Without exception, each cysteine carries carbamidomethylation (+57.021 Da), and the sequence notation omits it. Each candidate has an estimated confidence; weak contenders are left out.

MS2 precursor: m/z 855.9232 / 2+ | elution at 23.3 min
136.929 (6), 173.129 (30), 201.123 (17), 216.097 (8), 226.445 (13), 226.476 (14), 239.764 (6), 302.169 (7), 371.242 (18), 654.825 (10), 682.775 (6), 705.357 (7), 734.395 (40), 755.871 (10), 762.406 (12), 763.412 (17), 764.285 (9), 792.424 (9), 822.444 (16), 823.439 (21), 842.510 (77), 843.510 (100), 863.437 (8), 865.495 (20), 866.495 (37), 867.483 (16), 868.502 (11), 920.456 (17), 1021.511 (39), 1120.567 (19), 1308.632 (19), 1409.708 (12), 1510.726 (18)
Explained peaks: 371.242 y3, 734.395 y6, 863.437 y7, 920.456 y8, 1021.511 y9, 1120.567 y10, 1308.632 y12, 654.825 y12²⁺, 1409.708 y13, 705.357 y13²⁺, 1510.726 y14, 755.871 y14²⁺, 201.123 b2, 302.169 b3, 173.129 a2
Assignment: TVTTGMVTGEPHEPVR (prob. 0.99)
Modifications: none; Theoretical neutral mass: 1709.8407 Da; Matched intensity: 40%

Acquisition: The sample: organism: Mycobacterium smegmatis; material: cell lysate immunoprecipitate; treatment: anti-FLAG pull-down; time: 12 h growth. Protease used: trypsin. Acquisition: HCD on orbitrap.